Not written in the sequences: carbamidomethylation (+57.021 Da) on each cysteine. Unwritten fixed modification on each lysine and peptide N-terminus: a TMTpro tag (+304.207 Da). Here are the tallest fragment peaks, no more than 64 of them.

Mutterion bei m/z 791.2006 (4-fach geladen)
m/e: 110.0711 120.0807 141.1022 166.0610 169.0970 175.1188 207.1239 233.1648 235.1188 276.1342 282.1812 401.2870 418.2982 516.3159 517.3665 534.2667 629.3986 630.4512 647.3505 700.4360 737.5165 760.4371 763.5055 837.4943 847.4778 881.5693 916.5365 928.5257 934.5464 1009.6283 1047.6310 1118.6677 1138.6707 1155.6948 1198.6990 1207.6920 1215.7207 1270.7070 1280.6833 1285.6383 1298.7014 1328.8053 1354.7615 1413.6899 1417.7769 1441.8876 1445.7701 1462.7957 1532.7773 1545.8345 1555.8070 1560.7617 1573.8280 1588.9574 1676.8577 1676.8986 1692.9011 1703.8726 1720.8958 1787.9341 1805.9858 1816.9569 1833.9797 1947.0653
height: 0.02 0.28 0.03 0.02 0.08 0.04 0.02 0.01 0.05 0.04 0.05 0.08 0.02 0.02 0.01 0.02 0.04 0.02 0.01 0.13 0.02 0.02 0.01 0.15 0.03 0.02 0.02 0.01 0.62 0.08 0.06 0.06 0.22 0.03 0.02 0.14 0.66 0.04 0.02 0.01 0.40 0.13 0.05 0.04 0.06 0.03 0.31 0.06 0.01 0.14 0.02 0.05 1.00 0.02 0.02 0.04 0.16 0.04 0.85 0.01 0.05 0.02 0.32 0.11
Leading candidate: KGSQECFQFILPALPHAIDLLR (99%)
Modified residues: only the fixed ones | Chemical formula: C133[13C]14H235N33[15N]4O37S | Calculated monoisotopic mass: 3160.7716 Da | Share of listed intensity explained: 91% | Bonds covered: 19 of 21 | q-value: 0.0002 | From protein: Gephyrin (Gphn, Q03555) | Organism: Rattus norvegicus
Ions assigned:
mz,ion
175.1188,y1
401.2870,y3
516.3159,y4
629.3986,y5
700.4360,y6
837.4943,y7
934.5464,y8
1047.6310,y9
1118.6677,y10
1215.7207,y11
1328.8053,y12
1441.8876,y13
1588.9574,y14
737.5165,b1
881.5693,b3
1009.6283,b4
1138.6707,b5
1298.7014,b6
1445.7701,b7
1573.8280,b8
1720.8958,b9
1833.9797,b10
1947.0653,b11
916.5365,y8-H2O
1198.6990,y11-NH3
1280.6833,b6-H2O
1555.8070,b8-H2O
1703.8726,b9-NH3
1816.9569,b10-NH3
1270.7070,a6
1417.7769,a7
1545.8345,a8
1692.9011,a9
1805.9858,a10
141.1022,int(PA-CO)
169.0970,int(PA)
207.1239,int(PH-CO)
235.1188,int(PH)
276.1342,int(FQ)
282.1812,int(LPA)
534.2667,int(PHAID)
647.3505,int(PHAIDL)
110.0711,imm H
120.0807,imm F

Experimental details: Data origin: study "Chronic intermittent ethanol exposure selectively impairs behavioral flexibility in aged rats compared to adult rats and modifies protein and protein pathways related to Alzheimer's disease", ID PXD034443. The sample derives from Rattus norvegicus. Experimental condition: material: hippocampus; time: aged (70 weeks old at start); tmt mix: ethanol gavage and water gavage rats; fraction: 20. Peptides were produced with trypsin as the protease. MS instrument: Q Exactive HF.